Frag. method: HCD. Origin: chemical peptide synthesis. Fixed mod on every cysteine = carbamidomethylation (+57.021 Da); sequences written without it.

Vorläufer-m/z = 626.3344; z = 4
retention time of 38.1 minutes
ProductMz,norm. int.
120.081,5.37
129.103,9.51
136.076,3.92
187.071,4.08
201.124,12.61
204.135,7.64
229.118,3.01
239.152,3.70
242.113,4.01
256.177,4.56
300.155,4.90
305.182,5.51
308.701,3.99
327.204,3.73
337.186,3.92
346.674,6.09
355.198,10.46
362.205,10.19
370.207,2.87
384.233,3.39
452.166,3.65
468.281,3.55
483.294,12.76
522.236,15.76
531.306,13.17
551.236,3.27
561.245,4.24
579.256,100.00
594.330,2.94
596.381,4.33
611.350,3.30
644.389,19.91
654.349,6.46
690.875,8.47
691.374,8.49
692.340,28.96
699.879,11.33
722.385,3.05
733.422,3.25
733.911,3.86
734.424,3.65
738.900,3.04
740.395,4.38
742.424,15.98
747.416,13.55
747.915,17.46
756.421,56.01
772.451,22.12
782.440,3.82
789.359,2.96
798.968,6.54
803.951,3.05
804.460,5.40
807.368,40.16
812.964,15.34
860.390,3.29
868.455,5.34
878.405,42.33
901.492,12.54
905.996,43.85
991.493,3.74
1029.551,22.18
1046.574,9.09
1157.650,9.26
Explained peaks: 204.135 -> y2 +GK; 305.182 -> y3 +T; 362.205 -> y4 +G; 522.236 -> y5 +C; 579.256 -> y6 +G; 692.340 -> y7 +I; 346.674 -> y7++; 807.368 -> y8 +D; 878.405 -> y9 +A; 991.493 -> y10 +I; 256.177 -> b2 +VR; 384.233 -> b3 +Q; 531.306 -> b4 +F; 644.389 -> b5 +L; 772.451 -> b6 +Q; 901.492 -> b7 +E; 1029.551 -> b8 +Q; 1157.650 -> b9 +K; 699.879 -> b12++ +PGS; 756.421 -> b13++ +L; 812.964 -> b14++ +I; 905.996 -> b16++ +AD; 129.103 -> y1-H2O; 561.245 -> y6-H2O; 789.359 -> y8-H2O; 860.390 -> y9-H2O; 239.152 -> b2-NH3; 120.081 -> b2-NH3++; 690.875 -> b12-H2O++; 747.416 -> b13-H2O++; 747.915 -> b13-NH3++; 803.951 -> b14-H2O++; 187.071 -> internal AD; 201.124 -> internal SL; 229.118 -> internal DI; 242.113 -> internal PGS; 300.155 -> internal IAD; 355.198 -> internal PGSL; 370.207 -> internal KPGS; 468.281 -> internal PGSLI; 691.374 -> b12-H2O++ isotope
Top hit: VRQFLQEQKPGSLIADIGCGTGK
Chance of being right: 0.99
Not ruled out: -
Theoretical neutral mass: 2501.3060 Da | Error: +1.0 ppm | Matched intensity: 84% | Cleavages seen: 18 of 22 | Measured neutral mass: 2501.308 Da